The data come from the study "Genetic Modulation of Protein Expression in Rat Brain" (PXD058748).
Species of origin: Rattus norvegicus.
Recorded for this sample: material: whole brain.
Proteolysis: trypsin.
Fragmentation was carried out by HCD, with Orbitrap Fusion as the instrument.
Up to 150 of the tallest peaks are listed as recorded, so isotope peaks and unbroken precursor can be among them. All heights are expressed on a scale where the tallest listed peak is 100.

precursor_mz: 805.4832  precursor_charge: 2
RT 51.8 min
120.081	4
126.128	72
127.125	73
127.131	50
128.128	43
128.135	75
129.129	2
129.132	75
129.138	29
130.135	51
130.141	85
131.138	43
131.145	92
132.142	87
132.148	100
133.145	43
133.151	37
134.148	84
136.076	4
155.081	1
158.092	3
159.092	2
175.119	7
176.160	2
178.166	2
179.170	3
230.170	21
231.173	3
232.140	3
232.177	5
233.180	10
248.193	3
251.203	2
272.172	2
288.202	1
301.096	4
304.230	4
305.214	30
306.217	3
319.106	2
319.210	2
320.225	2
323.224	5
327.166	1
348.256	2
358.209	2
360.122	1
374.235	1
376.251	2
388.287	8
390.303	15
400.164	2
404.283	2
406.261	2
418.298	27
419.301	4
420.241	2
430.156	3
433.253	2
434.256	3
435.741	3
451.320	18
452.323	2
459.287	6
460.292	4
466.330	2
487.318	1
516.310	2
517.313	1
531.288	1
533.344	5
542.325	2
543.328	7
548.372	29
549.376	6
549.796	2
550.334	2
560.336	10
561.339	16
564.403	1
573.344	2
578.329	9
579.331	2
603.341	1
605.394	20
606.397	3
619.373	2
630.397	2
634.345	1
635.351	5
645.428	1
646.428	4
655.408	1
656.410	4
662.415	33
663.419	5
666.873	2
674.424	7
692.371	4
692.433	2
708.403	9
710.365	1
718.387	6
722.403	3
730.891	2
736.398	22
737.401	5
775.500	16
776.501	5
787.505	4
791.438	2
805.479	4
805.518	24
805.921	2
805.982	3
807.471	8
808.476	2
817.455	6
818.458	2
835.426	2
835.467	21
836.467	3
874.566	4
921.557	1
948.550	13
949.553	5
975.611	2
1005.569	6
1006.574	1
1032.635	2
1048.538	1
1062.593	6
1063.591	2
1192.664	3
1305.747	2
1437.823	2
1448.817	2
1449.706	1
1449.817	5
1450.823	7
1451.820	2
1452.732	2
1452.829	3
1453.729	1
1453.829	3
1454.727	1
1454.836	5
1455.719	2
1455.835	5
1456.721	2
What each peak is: 126.13: reporter ion | 127.13: reporter ion | 127.13: reporter ion | 128.13: reporter ion | 128.14: reporter ion | 129.13: reporter ion | 129.13: reporter ion | 129.14: reporter ion | 130.14: reporter ion | 130.14: reporter ion | 131.14: reporter ion | 131.15: reporter ion | 132.14: reporter ion | 132.15: reporter ion | 133.15: reporter ion | 133.15: reporter ion | 134.15: reporter ion | 155.08: int GP | 301.10: int C[Carbamidomethyl]GT-H2O | 305.21: tag ion | 306.22: tag ion+i | 319.11: int C[Carbamidomethyl]GT | 390.30: a1 | 418.30: b1 | 419.30: b1+i | 451.32: y1 | 452.32: y1+i | 548.37: y2 | 549.38: y2+i | 550.33: a2 | 578.33: b2 | 579.33: b2+i | 605.39: y3 | 606.40: y3+i | 635.35: b3 | 662.42: y4 | 663.42: y4+i | 708.40: a4 | 718.39: b4-H2O | 736.40: b4 | 737.40: b4+i | 775.50: y5 | 776.50: y5+i | 805.48: p²⁺ | 805.98: p²⁺+i | 807.47: a5 | 808.48: a5+i | 817.46: b5-H2O | 818.46: b5-H2O+i | 835.47: b5 | 836.47: b5+i | 874.57: y6 | 948.55: b6 | 949.55: b6+i | 975.61: y7 | 1005.57: b7 | 1006.57: b7+i | 1032.64: y8 | 1062.59: b8 | 1063.59: b8+i | 1192.66: y9
Top hit: [TMTpro]-LC[Carbamidomethyl]GTVLGGPK[TMTpro]
Probability correct: 99%
Could also be: none
Chemical formula: C59[13C]14H126N14[15N]4O19S
Calculated monoisotopic mass: 1608.9518 Da
Precursor error: +0.0 ppm
Matched intensity: 82%
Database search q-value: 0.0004
Residues whose order the peaks leave open: none